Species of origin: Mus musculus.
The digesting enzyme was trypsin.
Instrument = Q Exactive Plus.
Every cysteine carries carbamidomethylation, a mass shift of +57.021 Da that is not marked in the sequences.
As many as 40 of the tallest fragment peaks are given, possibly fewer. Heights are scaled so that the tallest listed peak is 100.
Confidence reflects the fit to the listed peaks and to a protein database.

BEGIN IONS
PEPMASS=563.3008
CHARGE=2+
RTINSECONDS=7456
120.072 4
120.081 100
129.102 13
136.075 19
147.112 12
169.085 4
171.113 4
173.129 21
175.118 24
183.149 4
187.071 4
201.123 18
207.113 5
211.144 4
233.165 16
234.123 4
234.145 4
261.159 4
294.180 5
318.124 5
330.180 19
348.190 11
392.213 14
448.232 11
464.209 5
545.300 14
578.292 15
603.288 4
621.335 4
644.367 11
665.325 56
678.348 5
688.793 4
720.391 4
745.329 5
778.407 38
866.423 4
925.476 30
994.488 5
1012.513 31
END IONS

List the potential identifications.
LSFLSWGTSK
Estimated probability: 0.99
Could also be: -

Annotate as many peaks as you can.
imm. F 120.08
y6 665.33
y7 778.41
y9 1012.51
y8 925.48
a2 173.13
b3-H2O 330.18
b2 201.12
internal FL-CO 233.17
y5 578.29
y4 392.21
y1-H2O 129.10
y1 147.11
b3 348.19
y9-H2O 994.49
y2 234.15
internal FL 261.16

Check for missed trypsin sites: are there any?
No site was missed.